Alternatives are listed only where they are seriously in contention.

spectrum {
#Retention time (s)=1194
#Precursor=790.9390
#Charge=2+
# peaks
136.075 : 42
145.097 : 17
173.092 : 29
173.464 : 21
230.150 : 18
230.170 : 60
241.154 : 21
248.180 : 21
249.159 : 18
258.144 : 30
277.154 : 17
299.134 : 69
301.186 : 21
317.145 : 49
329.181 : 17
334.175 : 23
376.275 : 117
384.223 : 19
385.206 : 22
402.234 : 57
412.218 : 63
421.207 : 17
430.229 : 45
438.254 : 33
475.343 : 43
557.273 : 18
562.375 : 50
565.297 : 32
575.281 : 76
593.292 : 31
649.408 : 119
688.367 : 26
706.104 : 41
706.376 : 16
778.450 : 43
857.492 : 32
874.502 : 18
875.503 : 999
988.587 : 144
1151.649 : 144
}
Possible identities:
  TASGIYLPESSVK(+229.16) (99%)
Theoretical neutral mass: 1579.8660 Da; Precursor error: -1.6 ppm; Cleavages seen: 10 of 12; From protein: Putative mitochondrial 10 kDa heat shock protein (CTHT_0031390, G0S4L1); Protein positions: 30-42
Ions assigned:
y6: 875.503
y7: 988.587
y8: 1151.649
y4: 649.408
y1: 376.275
b6-H2O: 575.281
b4-H2O: 299.134
b5-H2O: 412.218
intact tag: 230.170
a5: 402.234
y3: 562.375
b4: 317.145
b5: 430.229
y2: 475.343
y5: 778.450
imm(Y): 136.075
y6 2+: 438.254
y6-H2O: 857.492
a6: 565.297
b6: 593.292
internal SGI: 258.144
b2: 173.092
b7-H2O: 688.367
internal GIY: 334.175
internal IY-CO: 249.159
internal ASGI: 329.181
internal SGIY: 421.207
internal IY: 277.154
a2: 145.097
b7: 706.376

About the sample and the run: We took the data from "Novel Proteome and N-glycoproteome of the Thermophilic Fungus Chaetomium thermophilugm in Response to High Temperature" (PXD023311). organism=Thermochaetoides thermophila. Conditions of this sample: strain: CGMCC 3.17990; material: mycelium; medium: CCM medium; time: 3 days growth; temperature: 30, 50 and 55 °C mixed in one TMT set; fraction: 15. The peptides result from digestion with trypsin. Spectra were acquired by HCD fragmentation; the instrument was Q Exactive Plus.